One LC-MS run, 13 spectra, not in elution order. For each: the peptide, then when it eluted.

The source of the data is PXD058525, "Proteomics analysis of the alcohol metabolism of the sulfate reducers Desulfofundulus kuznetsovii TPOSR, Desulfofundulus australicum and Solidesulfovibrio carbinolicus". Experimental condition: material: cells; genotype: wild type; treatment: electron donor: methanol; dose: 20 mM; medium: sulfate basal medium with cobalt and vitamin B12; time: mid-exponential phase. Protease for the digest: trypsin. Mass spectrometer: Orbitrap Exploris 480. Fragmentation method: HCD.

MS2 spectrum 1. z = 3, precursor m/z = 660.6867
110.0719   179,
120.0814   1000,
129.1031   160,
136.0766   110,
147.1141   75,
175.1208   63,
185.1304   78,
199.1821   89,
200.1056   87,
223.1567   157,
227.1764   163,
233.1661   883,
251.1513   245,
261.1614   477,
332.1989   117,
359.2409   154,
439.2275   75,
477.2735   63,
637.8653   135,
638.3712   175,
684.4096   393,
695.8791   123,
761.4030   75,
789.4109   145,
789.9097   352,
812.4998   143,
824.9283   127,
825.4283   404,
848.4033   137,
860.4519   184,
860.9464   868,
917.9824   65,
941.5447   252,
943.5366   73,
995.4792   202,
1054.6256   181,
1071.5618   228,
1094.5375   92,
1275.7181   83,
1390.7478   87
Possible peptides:
1. FLAAGMDGYIEKPLDLAR	almost certain
Annotated peaks: 120.0814 = imm. F, 136.0766 = imm. Y, 175.1208 = y1, 185.1304 = internal-LA, 200.1056 = internal-AAG, 233.1661 = a2, 261.1614 = b2, 332.1989 = b3, 359.2409 = y3, 637.8653 = y11^2, 638.3712 = y11^2+i, 684.4096 = y6, 789.4109 = y14^2, 812.4998 = y7, 824.9283 = y15^2, 860.4519 = y16^2, 941.5447 = y8, 1054.6256 = y9
RT: 35.6 min

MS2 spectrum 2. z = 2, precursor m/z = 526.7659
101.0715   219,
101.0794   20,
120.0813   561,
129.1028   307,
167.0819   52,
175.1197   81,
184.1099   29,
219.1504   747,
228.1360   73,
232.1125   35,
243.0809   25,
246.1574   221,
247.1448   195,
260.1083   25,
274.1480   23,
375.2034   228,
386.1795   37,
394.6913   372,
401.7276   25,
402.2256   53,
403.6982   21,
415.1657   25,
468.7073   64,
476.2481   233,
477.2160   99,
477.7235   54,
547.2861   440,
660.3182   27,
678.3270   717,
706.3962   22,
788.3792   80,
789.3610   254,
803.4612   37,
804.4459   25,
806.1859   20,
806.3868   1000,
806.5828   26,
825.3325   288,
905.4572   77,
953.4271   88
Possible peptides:
1. FVQMATEAR	almost certain
Annotated peaks: 101.0715 = imm. Q, 120.0813 = imm. F, 175.1197 = y1, 219.1504 = a2, 228.1360 = internal-VQ, 232.1125 = internal-QM-CO, 246.1574 = y2, 247.1448 = b2, 260.1083 = internal-QM, 274.1480 = y5^2, 375.2034 = b3, 394.6913 = y7-H2O^2, 403.6982 = y7^2, 476.2481 = y4, 547.2861 = y5, 660.3182 = b6-H2O, 678.3270 = b6, 788.3792 = y7-H2O, 789.3610 = b7-H2O, 806.3868 = y7, 905.4572 = y8
RT: 16.6 min

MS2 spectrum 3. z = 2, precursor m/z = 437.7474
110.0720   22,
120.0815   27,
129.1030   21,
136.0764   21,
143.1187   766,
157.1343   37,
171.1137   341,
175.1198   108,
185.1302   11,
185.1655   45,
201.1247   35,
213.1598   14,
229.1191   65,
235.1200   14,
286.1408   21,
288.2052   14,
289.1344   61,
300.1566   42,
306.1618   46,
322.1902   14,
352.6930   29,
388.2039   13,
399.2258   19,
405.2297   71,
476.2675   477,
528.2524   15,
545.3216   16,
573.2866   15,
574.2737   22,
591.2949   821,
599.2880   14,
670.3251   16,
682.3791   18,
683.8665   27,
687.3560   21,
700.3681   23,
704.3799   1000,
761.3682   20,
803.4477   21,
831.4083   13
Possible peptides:
1. AVIDAVMR	almost certain
Annotated peaks: 143.1187 = a2, 171.1137 = b2, 175.1198 = y1, 185.1655 = internal-VI-CO, 201.1247 = internal-ID-CO, 213.1598 = internal-VI, 229.1191 = internal-ID, 286.1408 = internal-DAV, 289.1344 = y2-NH3, 300.1566 = internal-IDA, 306.1618 = y2, 352.6930 = y6^2, 388.2039 = y3-NH3, 399.2258 = b4, 405.2297 = y3, 476.2675 = y4, 573.2866 = y5-H2O, 574.2737 = y5-NH3, 591.2949 = y5, 687.3560 = y6-NH3, 700.3681 = b7, 704.3799 = y6, 803.4477 = y7
RT: 22.9 min

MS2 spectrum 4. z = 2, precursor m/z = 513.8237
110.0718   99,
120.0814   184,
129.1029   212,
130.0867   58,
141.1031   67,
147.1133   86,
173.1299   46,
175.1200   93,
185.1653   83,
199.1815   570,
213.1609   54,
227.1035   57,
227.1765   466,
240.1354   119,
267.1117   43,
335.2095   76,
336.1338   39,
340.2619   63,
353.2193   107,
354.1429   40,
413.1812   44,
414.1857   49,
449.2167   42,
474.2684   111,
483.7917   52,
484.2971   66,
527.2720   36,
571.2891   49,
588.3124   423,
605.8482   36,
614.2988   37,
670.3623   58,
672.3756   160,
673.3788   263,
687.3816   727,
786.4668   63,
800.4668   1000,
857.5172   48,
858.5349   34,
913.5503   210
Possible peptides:
1. ILIVNGIER	almost certain
Annotated peaks: 175.1200 = y1, 185.1653 = internal-IV-CO, 199.1815 = a2, 213.1609 = internal-IV, 227.1765 = b2, 340.2619 = b3, 474.2684 = y4, 571.2891 = y5-NH3, 588.3124 = y5, 687.3816 = y6, 800.4668 = y7, 913.5503 = y8
RT: 26.3 min

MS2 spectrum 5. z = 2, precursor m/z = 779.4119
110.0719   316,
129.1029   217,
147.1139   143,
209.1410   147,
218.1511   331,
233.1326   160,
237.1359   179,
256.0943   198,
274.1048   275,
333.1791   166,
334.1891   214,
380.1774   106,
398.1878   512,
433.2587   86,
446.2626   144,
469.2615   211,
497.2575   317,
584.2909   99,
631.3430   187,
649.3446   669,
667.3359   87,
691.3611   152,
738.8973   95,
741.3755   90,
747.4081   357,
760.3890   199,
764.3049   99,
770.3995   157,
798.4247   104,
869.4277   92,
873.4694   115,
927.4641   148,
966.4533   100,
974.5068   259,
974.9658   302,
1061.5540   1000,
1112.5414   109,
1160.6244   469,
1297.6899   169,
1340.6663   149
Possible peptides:
1. M[Oxidation]LHVSTIEGQLDAK	highly likely
Annotated peaks: 110.0719 = imm. H, 129.1029 = y1-H2O, 147.1139 = y1, 209.1410 = internal-HV-CO, 218.1511 = y2, 233.1326 = a2, 237.1359 = internal-HV, 333.1791 = y3, 334.1891 = b3-CH4SO, 380.1774 = b3-H2O, 398.1878 = b3, 433.2587 = b4-CH4SO, 446.2626 = y4, 469.2615 = a4, 497.2575 = b4, 584.2909 = b5, 631.3430 = y6, 649.3446 = y12^2, 667.3359 = b6-H2O, 747.4081 = parent-CH4SO^2, 760.3890 = y7, 770.3995 = parent-H2O^2, 798.4247 = b7, 873.4694 = y8, 927.4641 = b8, 1061.5540 = y10, 1112.5414 = b10, 1160.6244 = y11, 1297.6899 = y12, 1340.6663 = b12
RT: 23.0 min

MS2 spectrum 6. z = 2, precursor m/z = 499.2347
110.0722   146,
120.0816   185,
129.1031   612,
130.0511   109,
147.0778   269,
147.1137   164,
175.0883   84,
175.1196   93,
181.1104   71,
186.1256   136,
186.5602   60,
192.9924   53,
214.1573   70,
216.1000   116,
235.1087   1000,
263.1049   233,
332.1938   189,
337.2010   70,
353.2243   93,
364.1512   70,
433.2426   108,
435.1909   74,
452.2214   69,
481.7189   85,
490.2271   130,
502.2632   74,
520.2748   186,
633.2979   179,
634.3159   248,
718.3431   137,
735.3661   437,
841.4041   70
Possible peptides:
1. DFTNSTGKQ	almost certain
Annotated peaks: 120.0816 = imm. F, 130.0511 = y1-NH3, 147.0778 = y1, 186.1256 = internal-GK, 216.1000 = internal-TN, 235.1087 = a2, 263.1049 = b2, 332.1938 = y3, 364.1512 = b3, 433.2426 = y4, 490.2271 = parent-H2O^2, 502.2632 = y5-H2O, 520.2748 = y5, 634.3159 = y6, 718.3431 = y7-NH3, 735.3661 = y7
RT: 10.3 min

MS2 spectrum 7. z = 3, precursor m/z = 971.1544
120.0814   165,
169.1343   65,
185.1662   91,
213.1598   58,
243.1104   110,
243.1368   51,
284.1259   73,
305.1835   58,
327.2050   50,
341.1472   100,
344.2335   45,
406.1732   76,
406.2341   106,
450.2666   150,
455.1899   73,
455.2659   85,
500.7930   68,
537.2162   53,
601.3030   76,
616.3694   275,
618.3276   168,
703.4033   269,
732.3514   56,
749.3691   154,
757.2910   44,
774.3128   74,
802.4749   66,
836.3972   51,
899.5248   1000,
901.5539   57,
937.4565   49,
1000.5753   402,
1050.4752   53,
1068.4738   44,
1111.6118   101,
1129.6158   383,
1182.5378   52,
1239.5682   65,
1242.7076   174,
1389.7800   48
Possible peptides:
1. VINQYMSTMNGPADFLETPVSPITGTK	almost certain
Annotated peaks: 120.0814 = imm. F, 185.1662 = a2, 213.1598 = b2, 243.1104 = internal-NQ, 243.1368 = internal-LE, 284.1259 = internal-PAD, 305.1835 = y3, 327.2050 = b3, 341.1472 = internal-GPAD, 406.1732 = internal-NQY, 406.2341 = y4, 450.2666 = y9^2, 455.2659 = b4, 500.7930 = y10^2, 537.2162 = internal-NQYM, 601.3030 = b5-NH3, 616.3694 = y6, 618.3276 = b5, 703.4033 = y7, 732.3514 = b6-NH3, 749.3691 = b6, 802.4749 = y8, 836.3972 = b7, 899.5248 = y9, 937.4565 = b8, 1000.5753 = y10, 1050.4752 = b9-H2O, 1111.6118 = y11-H2O, 1129.6158 = y11, 1182.5378 = b10, 1239.5682 = b11, 1242.7076 = y12, 1389.7800 = y13
RT: 42.5 min

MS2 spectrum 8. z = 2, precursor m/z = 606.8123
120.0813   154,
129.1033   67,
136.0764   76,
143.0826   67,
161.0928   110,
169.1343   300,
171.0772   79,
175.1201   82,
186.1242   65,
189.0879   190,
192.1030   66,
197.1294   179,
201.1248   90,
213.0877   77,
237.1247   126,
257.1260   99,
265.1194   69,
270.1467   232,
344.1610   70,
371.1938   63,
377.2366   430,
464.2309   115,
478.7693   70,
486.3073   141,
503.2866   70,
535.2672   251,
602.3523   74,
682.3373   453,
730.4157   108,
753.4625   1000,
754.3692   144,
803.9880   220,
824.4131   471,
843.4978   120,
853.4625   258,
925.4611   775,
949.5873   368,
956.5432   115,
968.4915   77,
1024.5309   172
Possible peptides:
1. TSVTAAFAAMSR	almost certain
Annotated peaks: 120.0813 = imm. F, 143.0826 = internal-AA, 161.0928 = a2, 171.0772 = b2-H2O, 175.1201 = y1, 189.0879 = b2, 201.1248 = internal-VT, 270.1467 = b3-H2O, 371.1938 = b4-H2O, 464.2309 = y4, 535.2672 = y5, 682.3373 = y6, 824.4131 = y8, 925.4611 = y9, 1024.5309 = y10
RT: 30.3 min

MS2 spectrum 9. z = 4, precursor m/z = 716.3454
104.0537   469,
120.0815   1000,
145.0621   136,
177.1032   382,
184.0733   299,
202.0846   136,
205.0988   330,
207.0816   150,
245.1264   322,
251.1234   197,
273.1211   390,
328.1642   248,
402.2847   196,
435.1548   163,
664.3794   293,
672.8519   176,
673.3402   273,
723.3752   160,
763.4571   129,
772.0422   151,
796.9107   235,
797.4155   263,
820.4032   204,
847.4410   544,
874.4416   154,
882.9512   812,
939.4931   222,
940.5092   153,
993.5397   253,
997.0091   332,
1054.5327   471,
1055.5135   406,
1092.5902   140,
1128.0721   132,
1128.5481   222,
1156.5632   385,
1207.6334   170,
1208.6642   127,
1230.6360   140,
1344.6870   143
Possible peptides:
1. GSGAMFGFDDIATFTHDVETVFDKVR	almost certain
Annotated peaks: 104.0537 = imm. M, 120.0815 = imm. F, 145.0621 = b2, 177.1032 = internal-FG-CO, 184.0733 = b3-H2O, 202.0846 = b3, 205.0988 = internal-FG, 245.1264 = a4, 273.1211 = b4, 402.2847 = y3, 435.1548 = internal-GFDD, 664.3794 = y5, 672.8519 = y11^2, 723.3752 = y12^2, 763.4571 = y6, 796.9107 = y13^2, 797.4155 = y13^2+i, 820.4032 = y21^3, 847.4410 = y14^2, 874.4416 = y15-NH3^2, 882.9512 = y15^2, 939.4931 = y16^2, 993.5397 = y8, 997.0091 = y17^2, 1054.5327 = y18^2, 1128.0721 = y19^2, 1156.5632 = y20^2, 1207.6334 = y10, 1344.6870 = y11
RT: 55.9 min

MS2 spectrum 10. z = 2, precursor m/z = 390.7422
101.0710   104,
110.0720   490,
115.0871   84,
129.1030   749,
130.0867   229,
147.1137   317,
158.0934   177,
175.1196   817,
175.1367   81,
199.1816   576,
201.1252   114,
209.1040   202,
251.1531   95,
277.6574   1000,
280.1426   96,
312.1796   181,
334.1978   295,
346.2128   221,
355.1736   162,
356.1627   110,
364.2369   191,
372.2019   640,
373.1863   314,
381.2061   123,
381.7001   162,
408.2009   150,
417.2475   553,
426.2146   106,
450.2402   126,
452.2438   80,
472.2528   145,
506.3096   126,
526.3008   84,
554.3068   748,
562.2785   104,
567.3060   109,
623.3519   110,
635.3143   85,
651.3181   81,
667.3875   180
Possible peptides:
1. LLHAAQK	almost certain
Annotated peaks: 101.0710 = imm. Q, 110.0720 = imm. H, 129.1030 = y1-H2O, 130.0867 = y1-NH3, 147.1137 = y1, 199.1816 = a2, 209.1040 = internal-HA, 251.1531 = internal-LH, 277.6574 = y5^2, 280.1426 = internal-HAA, 334.1978 = y6^2, 346.2128 = y3, 364.2369 = b3, 408.2009 = internal-HAAQ, 417.2475 = y4, 506.3096 = b5, 554.3068 = y5, 667.3875 = y6
RT: 7.4 min

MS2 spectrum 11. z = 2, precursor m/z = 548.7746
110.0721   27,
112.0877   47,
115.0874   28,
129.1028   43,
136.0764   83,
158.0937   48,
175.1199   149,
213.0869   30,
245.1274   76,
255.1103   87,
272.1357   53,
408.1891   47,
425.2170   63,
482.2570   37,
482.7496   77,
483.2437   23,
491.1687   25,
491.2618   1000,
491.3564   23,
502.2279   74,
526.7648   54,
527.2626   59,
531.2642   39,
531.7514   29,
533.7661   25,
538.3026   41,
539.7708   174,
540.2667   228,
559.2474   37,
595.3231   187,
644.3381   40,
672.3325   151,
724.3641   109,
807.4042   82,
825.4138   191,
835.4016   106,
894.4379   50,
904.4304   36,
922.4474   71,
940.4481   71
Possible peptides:
1. DRTEGIYSR	almost certain
Annotated peaks: 112.0877 = imm. R-NH3, 136.0764 = imm. Y, 158.0937 = y1-NH3, 175.1199 = y1, 245.1274 = y2-NH3, 255.1103 = b2-NH3, 272.1357 = b2, 408.1891 = y3-NH3, 425.2170 = y3, 482.2570 = y8-H2O^2, 482.7496 = y8-NH3^2, 491.2618 = y8^2, 502.2279 = b4, 538.3026 = y4, 539.7708 = parent-H2O^2, 540.2667 = parent-NH3^2, 559.2474 = b5, 595.3231 = y5, 644.3381 = a6, 672.3325 = b6, 724.3641 = y6, 807.4042 = y7-H2O, 825.4138 = y7, 835.4016 = b7, 904.4304 = b8-H2O
RT: 12.2 min

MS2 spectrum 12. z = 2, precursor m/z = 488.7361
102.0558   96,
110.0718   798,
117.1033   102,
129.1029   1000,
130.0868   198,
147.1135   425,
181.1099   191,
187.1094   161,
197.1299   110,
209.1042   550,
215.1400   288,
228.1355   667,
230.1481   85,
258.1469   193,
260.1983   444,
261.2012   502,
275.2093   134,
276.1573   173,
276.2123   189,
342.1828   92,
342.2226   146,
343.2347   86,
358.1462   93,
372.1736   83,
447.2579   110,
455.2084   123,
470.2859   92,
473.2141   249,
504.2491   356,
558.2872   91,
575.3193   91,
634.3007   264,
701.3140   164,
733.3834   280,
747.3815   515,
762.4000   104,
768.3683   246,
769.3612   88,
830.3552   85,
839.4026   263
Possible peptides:
1. HAYTPMEK	almost certain
Annotated peaks: 102.0558 = imm. E, 110.0718 = imm. H, 129.1029 = y1-H2O, 130.0868 = y1-NH3, 147.1135 = y1, 181.1099 = a2, 209.1042 = b2, 258.1469 = y2-H2O, 276.1573 = y2, 358.1462 = internal-PME, 372.1736 = b3, 455.2084 = b4-H2O, 473.2141 = b4, 504.2491 = y4, 701.3140 = b6, 768.3683 = y6, 830.3552 = b7, 839.4026 = y7
RT: 10.4 min

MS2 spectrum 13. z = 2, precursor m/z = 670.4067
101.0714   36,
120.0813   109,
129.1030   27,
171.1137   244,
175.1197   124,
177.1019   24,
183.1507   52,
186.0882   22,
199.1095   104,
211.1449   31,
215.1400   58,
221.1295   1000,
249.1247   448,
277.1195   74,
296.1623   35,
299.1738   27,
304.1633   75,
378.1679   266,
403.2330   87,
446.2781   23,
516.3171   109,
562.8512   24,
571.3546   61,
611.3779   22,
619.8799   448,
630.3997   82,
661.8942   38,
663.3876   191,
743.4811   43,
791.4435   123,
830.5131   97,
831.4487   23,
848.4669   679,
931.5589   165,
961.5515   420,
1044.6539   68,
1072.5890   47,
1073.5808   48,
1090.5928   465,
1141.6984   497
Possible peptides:
1. TPPLTSILAGITR	almost certain
Annotated peaks: 171.1137 = a2, 175.1197 = y1, 199.1095 = b2, 296.1623 = b3, 446.2781 = y4, 571.3546 = y11^2, 619.8799 = y12^2, 630.3997 = y6, 661.8942 = parent-NH3^2, 743.4811 = y7, 830.5131 = y8, 931.5589 = y9, 1044.6539 = y10, 1141.6984 = y11
Likely co-fragmented peptide: TFELGQFLVER, 2+, precursor 669.86. Ions: 249.1247 = b2, 304.1633 = y2, 378.1679 = b3, 403.2330 = y3, 516.3171 = y4, 663.3876 = y5, 791.4435 = y6, 848.4669 = y7, 961.5515 = y8, 1090.5928 = y9
RT: 41.5 min